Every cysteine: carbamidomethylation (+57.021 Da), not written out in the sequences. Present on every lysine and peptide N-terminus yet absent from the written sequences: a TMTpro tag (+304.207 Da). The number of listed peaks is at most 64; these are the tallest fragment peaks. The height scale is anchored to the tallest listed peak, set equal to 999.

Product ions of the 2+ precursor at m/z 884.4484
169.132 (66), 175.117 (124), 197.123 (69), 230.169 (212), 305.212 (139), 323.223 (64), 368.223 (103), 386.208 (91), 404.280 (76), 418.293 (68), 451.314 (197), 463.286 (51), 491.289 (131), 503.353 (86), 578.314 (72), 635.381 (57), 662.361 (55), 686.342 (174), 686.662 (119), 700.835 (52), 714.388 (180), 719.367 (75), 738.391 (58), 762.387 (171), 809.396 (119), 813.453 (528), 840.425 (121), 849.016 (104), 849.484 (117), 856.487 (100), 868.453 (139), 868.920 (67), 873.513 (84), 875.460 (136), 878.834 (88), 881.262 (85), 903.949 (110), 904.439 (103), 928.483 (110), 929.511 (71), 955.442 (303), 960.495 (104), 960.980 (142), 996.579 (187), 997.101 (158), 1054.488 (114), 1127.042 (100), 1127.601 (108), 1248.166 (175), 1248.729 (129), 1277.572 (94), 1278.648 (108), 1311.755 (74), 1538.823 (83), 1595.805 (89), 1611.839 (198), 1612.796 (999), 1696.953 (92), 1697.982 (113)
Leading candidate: WSFDDVPMTPLR (0.99)
Molecular formula: C75[13C]7H123N17[15N]2O22S; Monoisotopic mass: 1766.8986 Da; Precursor mass error: -9.3 ppm; Explained intensity: 25%; Backbone bonds with an ion: 6 of 11; From protein: BRCA2 and CDKN1A-interacting protein (BCCIP, Q9P287); Protein's organism: Homo sapiens; Order taken from the database: F3-D4, P7-L11
Peak annotations: 175.117 [y1] | 305.212 [intact tag] | 368.223 [y3-NH3] | 463.286 [a1] | 491.289 [b1] | 578.314 [b2] | 714.388 [y6] | 813.453 [y7] | 840.425 [b4] | 928.483 [y8] | 955.442 [b5] | 1054.488 [b6]

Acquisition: Species listed for the study: Homo sapiens and Bos taurus. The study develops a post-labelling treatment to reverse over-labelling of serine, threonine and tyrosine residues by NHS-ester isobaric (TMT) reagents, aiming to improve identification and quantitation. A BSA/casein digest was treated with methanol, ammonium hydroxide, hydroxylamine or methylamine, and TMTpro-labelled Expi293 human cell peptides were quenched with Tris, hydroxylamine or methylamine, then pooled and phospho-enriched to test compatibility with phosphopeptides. Sample details: strain: Expi293; material: cell line tryptic peptides; treatment: Tris quench. Enzyme used for proteolysis: trypsin. Mass spectrometer: Orbitrap Ascend. Fragmentation method: HCD.